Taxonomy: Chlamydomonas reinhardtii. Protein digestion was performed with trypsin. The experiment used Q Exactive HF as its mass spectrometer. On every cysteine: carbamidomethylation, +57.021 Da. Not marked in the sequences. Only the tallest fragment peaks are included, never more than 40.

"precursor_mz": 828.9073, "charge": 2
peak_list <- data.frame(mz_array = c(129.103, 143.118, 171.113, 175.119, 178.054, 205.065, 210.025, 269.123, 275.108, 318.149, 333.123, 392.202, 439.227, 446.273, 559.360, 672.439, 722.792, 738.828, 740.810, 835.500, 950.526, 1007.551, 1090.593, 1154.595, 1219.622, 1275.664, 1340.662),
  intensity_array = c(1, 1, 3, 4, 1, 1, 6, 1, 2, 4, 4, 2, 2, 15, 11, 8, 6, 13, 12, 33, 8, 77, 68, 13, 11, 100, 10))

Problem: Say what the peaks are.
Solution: 1275.664 y12-CH4SO, 1007.551 y9, 1090.593 y10-CH4SO, 835.500 y7, 446.273 y4, 1154.595 y10, 559.360 y5, 672.439 y6, 950.526 y8, 333.123 M[+15.9949]GQ internal, 318.149 b3, 175.119 y1, 171.113 b2, 143.118 a2, 205.065 M[+15.9949]G internal

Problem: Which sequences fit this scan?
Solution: AVM[+15.9949]GQM[+15.9949]GDYLLSALR
Reliability: confident

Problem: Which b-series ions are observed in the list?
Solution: b2 and b3.

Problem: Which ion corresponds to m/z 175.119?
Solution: m/z 175.119 corresponds to y1, i.e. the last residue (R), charge 1+.

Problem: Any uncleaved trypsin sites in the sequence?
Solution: No missed sites.

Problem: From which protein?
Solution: Bacterial surface antigen (D15) domain-containing protein (CHLRE_06g308900v5, A0A2K3DRJ6), residues 264 to 278.